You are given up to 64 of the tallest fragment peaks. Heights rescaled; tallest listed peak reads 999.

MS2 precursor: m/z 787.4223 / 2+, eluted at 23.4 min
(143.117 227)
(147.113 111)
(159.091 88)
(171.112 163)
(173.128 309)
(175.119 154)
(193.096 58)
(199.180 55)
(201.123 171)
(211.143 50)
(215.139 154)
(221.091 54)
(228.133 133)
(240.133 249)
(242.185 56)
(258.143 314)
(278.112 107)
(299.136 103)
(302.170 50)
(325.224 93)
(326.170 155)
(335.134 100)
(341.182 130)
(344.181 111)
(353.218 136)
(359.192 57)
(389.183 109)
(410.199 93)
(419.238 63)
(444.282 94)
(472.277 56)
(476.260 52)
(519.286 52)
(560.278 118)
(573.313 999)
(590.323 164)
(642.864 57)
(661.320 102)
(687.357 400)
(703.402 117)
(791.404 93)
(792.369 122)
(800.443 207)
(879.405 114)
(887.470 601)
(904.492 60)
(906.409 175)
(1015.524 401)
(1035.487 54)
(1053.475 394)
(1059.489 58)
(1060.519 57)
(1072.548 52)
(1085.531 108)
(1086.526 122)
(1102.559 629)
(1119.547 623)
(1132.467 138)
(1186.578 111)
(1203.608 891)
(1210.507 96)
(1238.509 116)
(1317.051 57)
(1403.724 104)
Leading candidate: GISITSQSLNPGPFR, 0.99
Mods: none | Elemental formula: C69H112N20O22 | Precursor mass error: +2.6 ppm | Bond coverage: 10 of 14 | From protein: TRPM8 channel-associated factor 1 (TCAF1, Q9Y4C2) | Species: Homo sapiens | Precursor neutral mass: 1572.830 Da | Order not fixed by the main ion series: G1-I2, Q7-S8, L9-N10, P13-F14
Marked peaks: 143.117 a2 | 171.112 b2 | 173.128 IS-CO internal | 175.119 y1 | 201.123 IS internal | 215.139 IT internal | 228.133 LN internal | 240.133 b3-H2O | 258.143 b3 | 302.170 SIT internal | 353.218 b4-H2O | 419.238 y3 | 444.282 a5 | 472.277 b5 | 476.260 y4 | 573.313 y5 | 800.443 y7 | 1015.524 y9 | 1085.531 y10-NH3 | 1086.526 y10-NH3+i | 1102.559 y10 | 1186.578 y11-NH3 | 1203.608 y11 | 1403.724 y13

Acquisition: The biological source of the sample is Homo sapiens. Sample details: strain: HEK293T; material: virus-like particles; genotype: GAG-TANK bait. Ion dissociation was performed by HCD.